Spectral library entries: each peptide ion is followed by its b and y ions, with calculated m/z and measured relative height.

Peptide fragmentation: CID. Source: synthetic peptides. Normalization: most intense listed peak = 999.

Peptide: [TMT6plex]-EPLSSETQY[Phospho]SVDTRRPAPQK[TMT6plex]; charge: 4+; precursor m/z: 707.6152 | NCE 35
301.197 30 y3 2+
359.213 130 b1
361.231 30 y7 3+
376.276 100 y1
385.242 20 y5 2+
394.914 549 y8 3+
433.256 50 y9 3+
456.266 30 b2
463.293 70 y6 2+
466.279 30 y10 3+
495.290 140 y11 3+
504.334 40 y2
541.343 40 y7 2+
569.350 90 b3
576.299 50 y12 3+
591.867 170 y8 2+
601.387 190 y3
618.986 70 y13 3+
649.381 110 y9 2+
652.668 110 y14 3+
656.382 140 b4
672.424 230 y4
686.995 999 b15 3+
695.682 220 y15 3+
698.915 360 y10 2+
719.346 20 b16 3+
724.693 60 y16 3+
742.431 100 y11 2+
743.414 110 b5
753.704 100 y17 3+
769.477 130 y5
775.376 20 b18 3+
791.398 90 y18 3+
818.062 230 b19 3+
863.946 70 y12 2+
872.456 190 b6
925.578 30 y6
927.975 20 y13 2+
951.938 40 b14 2+
973.504 70 b7
978.499 60 y14 2+
1029.988 30 b15 2+
1043.020 10 y15 2+
1086.536 20 y16 2+
1101.562 20 b8
1130.052 20 y17 2+
1645.720 40 b12

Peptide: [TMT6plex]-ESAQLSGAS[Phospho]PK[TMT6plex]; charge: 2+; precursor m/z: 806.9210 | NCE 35
359.213 20 b1
376.276 80 y1
446.245 10 b2
473.328 280 y2
517.282 10 b3
640.327 10 y3
645.341 30 b4
711.364 20 y4
758.425 999 b5
768.385 30 y5
845.457 20 b6
855.417 10 y6
902.478 10 b7
968.502 10 y7
973.515 20 b8
1140.514 20 b9
1237.566 30 b10
1254.629 20 y10

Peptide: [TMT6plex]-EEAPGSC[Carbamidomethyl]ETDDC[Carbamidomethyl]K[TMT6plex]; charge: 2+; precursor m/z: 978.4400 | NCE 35
359.213 160 b1
376.276 50 y1
488.255 559 b2
536.306 789 y2
559.292 569 b3
650.771 30 y9 2+
651.333 470 y3
656.345 30 b4
699.297 120 y10 2+
713.367 60 b5
734.816 30 y11 2+
766.360 60 y4
800.399 70 b6
867.408 160 y5
960.429 100 b7
996.451 50 y6
1089.472 120 b8
1156.481 70 y7
1190.520 30 b9
1243.513 80 y8
1300.535 110 y9
1305.547 470 b10
1397.587 999 y10
1420.574 699 b11
1468.625 260 y11
1580.604 50 b12
1597.667 90 y12

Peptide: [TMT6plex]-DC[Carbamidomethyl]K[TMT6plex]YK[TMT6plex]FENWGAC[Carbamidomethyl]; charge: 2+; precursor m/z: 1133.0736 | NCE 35
345.197 80 b1
493.186 20 y4
505.228 20 b2
607.229 10 y5
765.441 200 b6 2+
829.963 659 b7 2+
862.486 130 b3
880.963 90 y10 2+
883.340 30 y7
886.984 889 b8 2+
960.979 899 y11 2+
980.024 879 b9 2+
1008.534 849 b10 2+
1025.549 180 b4
1044.053 999 b11 2+
1240.598 140 y8
1382.807 150 b5
1403.661 110 y9
1529.875 80 b6
1658.918 120 b7
1760.919 30 y10
1772.961 60 b8
1920.950 100 y11

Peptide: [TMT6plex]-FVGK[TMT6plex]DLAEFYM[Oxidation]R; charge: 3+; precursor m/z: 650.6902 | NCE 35
485.218 91 y3
503.310 999 b5 2+
632.286 91 y4
659.892 272 b8 2+
733.426 272 b9 2+
814.958 182 b10 2+
888.476 91 b11 2+
945.450 91 y7

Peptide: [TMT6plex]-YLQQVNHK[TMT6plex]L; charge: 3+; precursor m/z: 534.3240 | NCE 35
313.713 413 y3 2+
370.734 276 y4 2+
393.234 138 b1
420.269 138 y5 2+
489.360 999 y2
506.318 448 b2
548.327 103 y7 2+
556.806 758 b7 2+
604.869 34 y8 2+
626.419 654 y3
634.376 620 b3
740.462 896 y4
762.435 965 b4
839.530 103 y5
861.503 413 b5
975.546 379 b6

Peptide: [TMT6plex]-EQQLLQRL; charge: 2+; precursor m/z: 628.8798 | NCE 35
288.203 30 y2
359.213 140 b1
416.262 50 y3
487.271 90 b2
529.346 80 y4
563.333 999 b7 2+
642.430 50 y5
728.414 340 b4
770.488 80 y6
841.498 330 b5
898.547 220 y7
969.557 160 b6

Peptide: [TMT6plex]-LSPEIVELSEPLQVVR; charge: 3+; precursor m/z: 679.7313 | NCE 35
274.187 50 y2
343.254 20 b1
356.229 60 y6 2+
373.256 100 y3
420.751 10 y7 2+
430.286 10 b2
464.267 20 y8 2+
501.314 50 y4
520.809 60 y9 2+
527.339 20 b3
585.330 80 y10 2+
614.398 100 y5
634.864 70 y11 2+
656.382 60 b4
711.451 999 y6
769.466 120 b5
840.494 250 y7
868.534 100 b6
927.526 280 y8
997.577 150 b7
1040.610 60 y9
1110.661 50 b8
1197.693 20 b9
1326.735 60 b10